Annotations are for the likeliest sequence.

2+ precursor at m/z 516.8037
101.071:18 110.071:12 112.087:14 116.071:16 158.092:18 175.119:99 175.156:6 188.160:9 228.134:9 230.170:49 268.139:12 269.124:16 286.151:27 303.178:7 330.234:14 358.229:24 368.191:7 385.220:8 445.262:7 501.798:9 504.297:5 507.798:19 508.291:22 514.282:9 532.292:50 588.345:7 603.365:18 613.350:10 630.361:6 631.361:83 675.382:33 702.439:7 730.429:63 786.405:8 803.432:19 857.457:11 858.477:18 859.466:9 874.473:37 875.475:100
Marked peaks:
- 175.119: y1 +R
- 303.178: y2 +Q
- 588.345: y5 +SVV
- 675.382: y6 +S
- 358.229: b1 +[+229.1629]-Q
- 445.262: b2 +S
- 532.292: b3 +S
- 631.361: b4 +V
- 730.429: b5 +V
- 158.092: y1-NH3
- 286.151: y2-NH3
- 385.220: y3-NH3
- 514.282: b3-H2O
- 613.350: b4-H2O
- 330.234: a1
- 504.297: a3
- 603.365: a4
- 702.439: a5
- 507.798: prec-H2O^2
- 508.291: prec-NH3^2
- 228.134: internal VQ
- 101.071: imm. Q
- 112.087: imm. R-NH3
- 230.170: intact tag
Best hit: [+229.1629]-QSSVVQR 0.99
Mods: a TMT 6/10/11-plex tag on the N-terminus
Elemental formula: C40[13C]4H78N13[15N]O14
Calculated monoisotopic mass: 1031.5926 Da
Mass error: +0.2 ppm
Bond coverage: 6 of 6
Neutral mass: 1031.593 Da
Stretches of unproven order: none

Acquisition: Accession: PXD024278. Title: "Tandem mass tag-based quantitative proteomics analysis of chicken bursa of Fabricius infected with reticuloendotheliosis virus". The biological source of the sample is Gallus gallus. Conditions of this sample: strain: specific-pathogen-free chicken; material: bursa of Fabricius; fraction: 5. For digestion, trypsin was used. The mass spectrometer used was Q Exactive Plus, with HCD as the fragmentation method.